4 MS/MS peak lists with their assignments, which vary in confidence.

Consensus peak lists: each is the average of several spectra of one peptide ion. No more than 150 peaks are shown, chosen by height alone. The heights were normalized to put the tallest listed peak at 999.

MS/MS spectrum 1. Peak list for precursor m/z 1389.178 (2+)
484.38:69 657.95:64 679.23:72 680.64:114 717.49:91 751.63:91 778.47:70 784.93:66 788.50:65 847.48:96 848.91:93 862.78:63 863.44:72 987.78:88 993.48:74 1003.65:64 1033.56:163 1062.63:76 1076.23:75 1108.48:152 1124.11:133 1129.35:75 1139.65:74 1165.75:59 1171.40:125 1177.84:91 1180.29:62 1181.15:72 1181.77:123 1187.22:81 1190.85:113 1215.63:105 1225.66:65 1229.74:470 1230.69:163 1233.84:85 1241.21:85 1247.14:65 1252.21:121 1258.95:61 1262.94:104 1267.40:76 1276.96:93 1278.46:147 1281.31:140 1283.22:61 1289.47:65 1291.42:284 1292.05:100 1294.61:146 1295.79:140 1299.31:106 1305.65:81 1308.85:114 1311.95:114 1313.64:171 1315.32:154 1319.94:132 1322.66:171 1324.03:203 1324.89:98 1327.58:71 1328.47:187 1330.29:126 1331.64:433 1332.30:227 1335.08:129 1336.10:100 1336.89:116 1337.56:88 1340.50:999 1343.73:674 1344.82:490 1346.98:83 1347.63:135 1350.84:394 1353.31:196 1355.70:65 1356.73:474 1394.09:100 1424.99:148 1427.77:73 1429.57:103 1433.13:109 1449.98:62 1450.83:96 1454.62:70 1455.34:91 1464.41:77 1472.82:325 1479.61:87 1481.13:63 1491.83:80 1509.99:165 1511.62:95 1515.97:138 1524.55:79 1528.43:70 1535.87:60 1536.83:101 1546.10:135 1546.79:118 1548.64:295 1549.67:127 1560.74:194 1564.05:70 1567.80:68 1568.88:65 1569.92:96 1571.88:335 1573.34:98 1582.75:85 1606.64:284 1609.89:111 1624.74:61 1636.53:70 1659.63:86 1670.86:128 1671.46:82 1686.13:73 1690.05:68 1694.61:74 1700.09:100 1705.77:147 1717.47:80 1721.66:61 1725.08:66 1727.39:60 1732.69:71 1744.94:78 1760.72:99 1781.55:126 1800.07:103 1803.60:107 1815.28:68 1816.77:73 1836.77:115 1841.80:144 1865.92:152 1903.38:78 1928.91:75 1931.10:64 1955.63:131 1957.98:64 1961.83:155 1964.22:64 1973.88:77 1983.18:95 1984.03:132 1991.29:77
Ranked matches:
  VVQQGS(ph)VAEEVVENPVSVTEEIVEK	fairly high, 90%
Peak annotations:
  484.38 a5
  679.23 b6
  778.47 b7
  847.48 y7
  1033.56 y9
  1229.74 y11
  1230.69 y11 iso1
  1305.65 b12
  1340.50 p-H3PO4 2+
  1343.73 y12
  1344.82 y12 iso1
  1450.83 b14-H3PO4
  1472.82 y13
  1548.64 b14
  1549.67 b14 iso1
  1571.88 y14
  1670.86 y15
  1744.94 b16
  1800.07 y16
  1928.91 y17
  1931.10 b18

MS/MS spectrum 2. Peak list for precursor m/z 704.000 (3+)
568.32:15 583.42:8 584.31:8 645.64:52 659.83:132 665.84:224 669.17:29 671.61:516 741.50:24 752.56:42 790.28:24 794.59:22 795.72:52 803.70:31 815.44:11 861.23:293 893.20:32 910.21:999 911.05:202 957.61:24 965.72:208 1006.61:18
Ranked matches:
  YQDNSSVVLYNS(ph)GTNIKK	low, 45%
  YQDNSSVVLYNSGT(ph)NIKK	very low, 25%
  YQDNSSVVLY(ph)NSGTNIKK	very low, 5%
  another sequence or form	very low, 25%
The fragments leave the site open.
Peak annotations for the first candidate:
  659.83 y12-H3PO4 2+
  671.61 p-H3PO4 3+
  794.59 b7
  803.70 y15-H3PO4 2+
  861.23 y16-H3PO4 2+
  910.21 y16 2+

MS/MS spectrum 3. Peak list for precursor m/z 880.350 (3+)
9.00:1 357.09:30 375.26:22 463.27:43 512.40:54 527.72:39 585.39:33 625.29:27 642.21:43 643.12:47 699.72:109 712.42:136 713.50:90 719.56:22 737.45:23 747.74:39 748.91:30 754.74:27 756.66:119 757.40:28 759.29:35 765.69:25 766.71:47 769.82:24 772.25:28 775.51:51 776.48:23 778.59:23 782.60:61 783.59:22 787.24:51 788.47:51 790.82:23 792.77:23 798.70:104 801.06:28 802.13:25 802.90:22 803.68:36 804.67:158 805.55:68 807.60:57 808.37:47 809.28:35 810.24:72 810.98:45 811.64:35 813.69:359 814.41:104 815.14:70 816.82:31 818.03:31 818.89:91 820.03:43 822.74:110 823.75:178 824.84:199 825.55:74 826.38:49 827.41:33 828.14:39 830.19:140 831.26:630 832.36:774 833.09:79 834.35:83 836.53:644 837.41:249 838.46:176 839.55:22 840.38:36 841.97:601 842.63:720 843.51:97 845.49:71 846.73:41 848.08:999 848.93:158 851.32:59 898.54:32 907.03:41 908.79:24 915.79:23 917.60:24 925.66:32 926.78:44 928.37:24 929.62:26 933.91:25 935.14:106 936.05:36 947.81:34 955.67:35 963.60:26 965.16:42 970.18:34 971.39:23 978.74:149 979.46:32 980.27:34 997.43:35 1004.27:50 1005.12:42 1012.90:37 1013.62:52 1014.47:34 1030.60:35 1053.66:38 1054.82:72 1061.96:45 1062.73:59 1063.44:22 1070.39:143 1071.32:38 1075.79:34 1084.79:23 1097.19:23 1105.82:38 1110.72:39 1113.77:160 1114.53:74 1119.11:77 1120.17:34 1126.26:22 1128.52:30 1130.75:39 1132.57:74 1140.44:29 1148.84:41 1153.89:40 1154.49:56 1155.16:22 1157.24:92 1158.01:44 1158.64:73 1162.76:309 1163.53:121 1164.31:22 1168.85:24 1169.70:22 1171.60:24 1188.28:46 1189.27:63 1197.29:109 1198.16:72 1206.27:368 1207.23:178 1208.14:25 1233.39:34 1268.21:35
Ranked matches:
  NNSSNS(ph)SNENNNNDENVSLHAER	medium, 80%
  NNSSNSS(ph)NENNNNDENVSLHAER	very low, 15%
The fragments leave the site open.
Peak annotations for the first candidate:
  512.40 y4
  625.29 y5
  699.72 y12 2+
  712.42 y6
  756.66 y13 2+
  804.67 y21 3+ or y14-H2O 2+
  813.69 y14 2+
  842.63 y22 3+
  848.08 p-H3PO4 3+
  935.14 y16 2+
  978.74 y17 2+
  1070.39 y19-H3PO4 2+
  1113.77 y20-H3PO4 2+
  1157.24 y21-H3PO4 2+
  1162.76 y20 2+
  1197.29 y21-H2O 2+ or y21-NH3 2+
  1206.27 y21 2+

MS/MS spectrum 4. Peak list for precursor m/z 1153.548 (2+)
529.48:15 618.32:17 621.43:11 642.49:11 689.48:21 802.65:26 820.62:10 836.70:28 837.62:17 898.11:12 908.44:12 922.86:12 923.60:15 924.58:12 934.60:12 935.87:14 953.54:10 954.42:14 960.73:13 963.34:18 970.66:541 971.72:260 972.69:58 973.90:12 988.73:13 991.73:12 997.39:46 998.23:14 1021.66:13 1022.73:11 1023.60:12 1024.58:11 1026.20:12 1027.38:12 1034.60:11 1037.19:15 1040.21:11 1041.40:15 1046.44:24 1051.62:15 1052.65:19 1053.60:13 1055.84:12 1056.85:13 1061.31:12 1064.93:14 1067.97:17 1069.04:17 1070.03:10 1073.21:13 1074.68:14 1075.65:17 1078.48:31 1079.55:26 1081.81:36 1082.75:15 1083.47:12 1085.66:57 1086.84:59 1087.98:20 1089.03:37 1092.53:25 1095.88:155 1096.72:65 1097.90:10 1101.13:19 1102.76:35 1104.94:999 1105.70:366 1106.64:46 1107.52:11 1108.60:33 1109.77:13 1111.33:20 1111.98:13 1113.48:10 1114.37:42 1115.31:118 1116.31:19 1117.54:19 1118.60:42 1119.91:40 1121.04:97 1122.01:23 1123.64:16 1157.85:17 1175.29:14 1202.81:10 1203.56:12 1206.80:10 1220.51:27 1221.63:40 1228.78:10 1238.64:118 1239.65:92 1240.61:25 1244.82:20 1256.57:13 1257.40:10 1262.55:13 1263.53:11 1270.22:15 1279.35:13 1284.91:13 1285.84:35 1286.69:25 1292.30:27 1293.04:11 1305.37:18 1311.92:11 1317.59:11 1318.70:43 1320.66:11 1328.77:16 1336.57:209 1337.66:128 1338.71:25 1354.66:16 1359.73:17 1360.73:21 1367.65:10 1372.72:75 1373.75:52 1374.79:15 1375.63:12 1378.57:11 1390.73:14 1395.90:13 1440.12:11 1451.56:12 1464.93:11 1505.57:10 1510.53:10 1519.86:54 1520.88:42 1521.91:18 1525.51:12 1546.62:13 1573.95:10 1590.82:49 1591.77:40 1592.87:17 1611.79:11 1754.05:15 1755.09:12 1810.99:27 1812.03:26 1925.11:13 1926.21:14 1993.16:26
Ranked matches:
  S(ph)KSLGYAFSEADPAC(cam)IQLIR	low, 55%
  SKS(ph)LGYAFSEADPAC(cam)IQLIR	low, 40%
The fragments leave the site open.
Peak annotations for the first candidate:
  689.48 b7-H3PO4
  802.65 y6
  970.66 y8
  971.72 y8 iso1
  1085.66 y9
  1104.94 p-H3PO4 2+
  1221.63 b11
  1238.64 b12-H3PO4
  1239.65 b12-H3PO4 iso1
  1285.84 y11
  1286.69 y11 iso1
  1318.70 b12-H2O
  1336.57 b12
  1337.66 b12 iso1
  1372.72 y12
  1373.75 y12 iso1
  1519.86 y13
  1520.88 y13 iso1
  1590.82 y14
  1591.77 y14 iso1
  1810.99 y16
  1812.03 y16 iso1
  1993.16 y18-H2O

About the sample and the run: This sample is of Plasmodium falciparum origin. Fragmentation method: CID. Low-resolution MS/MS; allow 0.5 m/z on fragment masses.